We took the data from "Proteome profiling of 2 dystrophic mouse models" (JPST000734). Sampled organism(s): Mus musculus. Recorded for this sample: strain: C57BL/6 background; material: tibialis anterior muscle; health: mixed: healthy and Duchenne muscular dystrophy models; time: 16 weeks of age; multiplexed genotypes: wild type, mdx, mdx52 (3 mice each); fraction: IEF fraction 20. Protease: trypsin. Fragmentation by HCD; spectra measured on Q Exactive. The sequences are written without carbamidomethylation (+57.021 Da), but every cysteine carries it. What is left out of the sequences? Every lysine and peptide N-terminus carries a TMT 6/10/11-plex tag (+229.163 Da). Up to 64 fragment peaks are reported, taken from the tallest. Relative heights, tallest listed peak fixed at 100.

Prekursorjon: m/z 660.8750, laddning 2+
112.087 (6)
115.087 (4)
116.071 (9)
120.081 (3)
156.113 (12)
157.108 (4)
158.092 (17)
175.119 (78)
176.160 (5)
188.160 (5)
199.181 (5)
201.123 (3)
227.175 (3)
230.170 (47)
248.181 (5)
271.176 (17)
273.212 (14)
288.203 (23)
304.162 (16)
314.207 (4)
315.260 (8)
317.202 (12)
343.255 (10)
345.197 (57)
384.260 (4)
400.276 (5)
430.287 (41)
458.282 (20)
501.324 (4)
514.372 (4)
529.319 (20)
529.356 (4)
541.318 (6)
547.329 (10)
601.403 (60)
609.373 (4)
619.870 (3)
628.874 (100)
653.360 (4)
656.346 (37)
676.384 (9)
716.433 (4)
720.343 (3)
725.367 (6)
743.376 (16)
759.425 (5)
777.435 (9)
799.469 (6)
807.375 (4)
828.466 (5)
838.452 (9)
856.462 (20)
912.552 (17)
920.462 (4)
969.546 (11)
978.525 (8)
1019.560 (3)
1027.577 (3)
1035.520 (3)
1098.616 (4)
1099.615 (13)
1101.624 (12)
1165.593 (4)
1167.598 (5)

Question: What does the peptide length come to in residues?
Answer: It has 9 residues.

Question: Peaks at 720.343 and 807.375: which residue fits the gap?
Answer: Here the gap is 87.032, a match for serine (S) with its residue mass of 87.032.

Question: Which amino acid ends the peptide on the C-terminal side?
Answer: Arginine, R.

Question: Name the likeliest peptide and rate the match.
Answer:
  DIM(+15.99)DSLILR 99%

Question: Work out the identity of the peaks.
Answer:
  112.087 Imm-R-NH3
  157.108 y1-H2O
  158.092 y1-NH3
  175.119 y1
  230.170 whole tag
  271.176 y2-NH3
  288.203 y2
  314.207 SLI internal
  317.202 a1
  345.197 b1
  384.260 y3-NH3
  430.287 a2
  458.282 b2
  514.372 y4
  541.318 b3-CH4SO
  601.403 y5
  628.874 parent-CH4SO(2+)
  656.346 b4-CH4SO
  716.433 y6
  720.343 b4
  743.376 b5-CH4SO
  799.469 y7-CH4SO
  807.375 b5
  856.462 b6-CH4SO
  912.552 y8-CH4SO
  920.462 b6
  969.546 b7-CH4SO

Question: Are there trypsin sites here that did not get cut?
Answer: Zero missed sites.

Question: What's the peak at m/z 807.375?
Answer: Identity of m/z 807.375: b5 - the first 5 residues (DIMDS), charge 1+.